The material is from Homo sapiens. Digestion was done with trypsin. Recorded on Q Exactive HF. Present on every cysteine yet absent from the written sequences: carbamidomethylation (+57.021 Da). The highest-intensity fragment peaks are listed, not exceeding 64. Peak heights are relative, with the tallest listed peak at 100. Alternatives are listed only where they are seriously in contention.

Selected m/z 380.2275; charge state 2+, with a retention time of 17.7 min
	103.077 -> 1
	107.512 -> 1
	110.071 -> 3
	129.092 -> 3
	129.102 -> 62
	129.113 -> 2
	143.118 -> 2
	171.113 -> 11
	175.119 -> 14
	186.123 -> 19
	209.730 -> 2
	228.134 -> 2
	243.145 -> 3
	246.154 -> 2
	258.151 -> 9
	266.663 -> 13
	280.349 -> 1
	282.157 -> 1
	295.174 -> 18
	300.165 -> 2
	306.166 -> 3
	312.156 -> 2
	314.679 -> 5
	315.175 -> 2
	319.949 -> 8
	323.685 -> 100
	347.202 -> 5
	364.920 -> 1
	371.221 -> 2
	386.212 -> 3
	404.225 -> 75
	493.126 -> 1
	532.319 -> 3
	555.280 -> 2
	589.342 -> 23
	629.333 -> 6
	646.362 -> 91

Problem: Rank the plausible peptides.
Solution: IGGKGTAR (99%)

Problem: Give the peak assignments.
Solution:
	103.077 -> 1 unassigned
	107.512 -> 1 unassigned
	110.071 -> 3 unassigned
	129.092 -> 3 unassigned
	129.102 -> 62 unassigned
	129.113 -> 2 R immonium
	143.118 -> 2 a2
	171.113 -> 11 b2
	175.119 -> 14 y1
	186.123 -> 19 int(GK)
	209.730 -> 2 unassigned
	228.134 -> 2 b3
	243.145 -> 3 int(GGK)
	246.154 -> 2 y2
	258.151 -> 9 y5-NH3++
	266.663 -> 13 y5++
	280.349 -> 1 unassigned
	282.157 -> 1 unassigned
	295.174 -> 18 y6++
	300.165 -> 2 int(GGKG)
	306.166 -> 3 unassigned
	312.156 -> 2 unassigned
	314.679 -> 5 y7-H2O++
	315.175 -> 2 y7-NH3++
	319.949 -> 8 unassigned
	323.685 -> 100 y7++
	347.202 -> 5 y3
	364.920 -> 1 unassigned
	371.221 -> 2 p-H2O++
	386.212 -> 3 y4-H2O
	404.225 -> 75 y4
	493.126 -> 1 unassigned
	532.319 -> 3 y5
	555.280 -> 2 unassigned
	589.342 -> 23 y6
	629.333 -> 6 y7-NH3
	646.362 -> 91 y7

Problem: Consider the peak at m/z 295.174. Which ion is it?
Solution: m/z 295.174 is assigned as y6++, that is, the last 6 residues (GKGTAR), charge 2+.

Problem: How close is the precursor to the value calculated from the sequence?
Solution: The mass error is +0.7 ppm, as the calculated m/z is 380.2272.

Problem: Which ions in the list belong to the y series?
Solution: y1, y2, y3, y4, y5, y6 and y7.

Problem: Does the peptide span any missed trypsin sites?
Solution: 1 skipped, after K4.